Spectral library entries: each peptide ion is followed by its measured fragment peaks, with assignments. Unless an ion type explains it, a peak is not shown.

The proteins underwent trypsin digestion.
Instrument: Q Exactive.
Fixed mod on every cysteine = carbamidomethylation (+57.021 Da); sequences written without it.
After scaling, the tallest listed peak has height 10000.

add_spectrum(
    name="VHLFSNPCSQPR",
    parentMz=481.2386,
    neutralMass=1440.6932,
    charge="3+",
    x=[158.092, 175.119, 230.096, 237.134, 251.149, 255.145, 258.090, 272.171, 350.219, 400.227, 487.262, 647.292, 744.342],
    height=[904, 3433, 923, 6318, 1654, 2249, 807, 2034, 4946, 789, 9463, 10000, 4797],
    ion=["y1-NH3+", "y1+", "PC-CO internal", "b2+", "HL internal", "y2-NH3+", "PC internal", "y2+", "b3+", "y3+", "y4+", "y5+", "y6+"]
)
Reliability: 99%

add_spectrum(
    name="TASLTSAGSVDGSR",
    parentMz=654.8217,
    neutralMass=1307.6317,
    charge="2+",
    x=[173.091, 173.129, 175.119, 201.123, 216.097, 242.113, 319.173, 677.318, 748.354, 835.391, 936.432],
    height=[1367, 3860, 5225, 1852, 719, 4067, 7354, 4758, 5547, 9180, 10000],
    ion=["b2+", "SL-CO internal", "y1+", "SL internal", "SAG internal", "b3-H2O+", "y3+", "y7+", "y8+", "y9+", "y10+"]
)
Reliability: 99%